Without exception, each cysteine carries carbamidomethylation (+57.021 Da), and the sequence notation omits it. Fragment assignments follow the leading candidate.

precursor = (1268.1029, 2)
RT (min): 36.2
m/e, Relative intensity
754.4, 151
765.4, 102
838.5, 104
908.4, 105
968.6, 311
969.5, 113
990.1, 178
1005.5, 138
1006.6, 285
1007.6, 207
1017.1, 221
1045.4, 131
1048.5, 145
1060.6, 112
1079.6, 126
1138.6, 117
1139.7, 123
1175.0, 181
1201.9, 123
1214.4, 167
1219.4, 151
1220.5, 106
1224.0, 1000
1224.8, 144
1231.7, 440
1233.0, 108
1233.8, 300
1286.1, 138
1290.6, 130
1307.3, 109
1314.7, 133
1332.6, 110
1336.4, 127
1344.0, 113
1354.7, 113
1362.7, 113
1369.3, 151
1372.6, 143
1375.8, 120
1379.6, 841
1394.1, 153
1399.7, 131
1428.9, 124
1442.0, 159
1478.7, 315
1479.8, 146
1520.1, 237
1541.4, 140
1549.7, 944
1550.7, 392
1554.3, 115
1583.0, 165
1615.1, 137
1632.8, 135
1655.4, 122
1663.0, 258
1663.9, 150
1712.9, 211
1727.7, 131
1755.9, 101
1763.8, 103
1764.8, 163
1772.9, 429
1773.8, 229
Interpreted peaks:
1048.5 y9
1379.6 y12 +DTD
1478.7 y13 +V
1549.7 y14 +A
1663.0 y15 +I
1763.8 y16 +T
1372.6 b14
754.4 b8-H2O
968.6 b10-H2O
1138.6 b12-H2O
1139.7 b12-NH3
1354.7 b14-H2O
1479.8 y13 13C
1550.7 y14 13C
1663.9 y15 13C
Leading candidate: VGLQGDAMTIAVDTDNEMIDADIK 0.90
Calculated monoisotopic mass: 2534.1880 Da
Error: +1.3 ppm
Matched intensity: 33%
Cleavages seen: 7 of 23
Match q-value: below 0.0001
From protein: DUF6530 family protein (B2M23_02425, A0AAC9QRP4)
Position in protein: 108-131
Protein's organism: Eubacterium limosum
Measured neutral mass: 2534.191 Da

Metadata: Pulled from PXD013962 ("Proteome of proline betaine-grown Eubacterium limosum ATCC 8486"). In terms of species, the sample is from Eubacterium limosum. Sample conditions: strain: ATCC 8486; material: cells; medium: defined medium with 50 mM proline betaine; treatment: growth substrate proline betaine. The digesting enzyme was trypsin. For these measurements the instrument was Orbitrap Fusion. Fragment masses are of low resolution, good to about 0.5 m/z.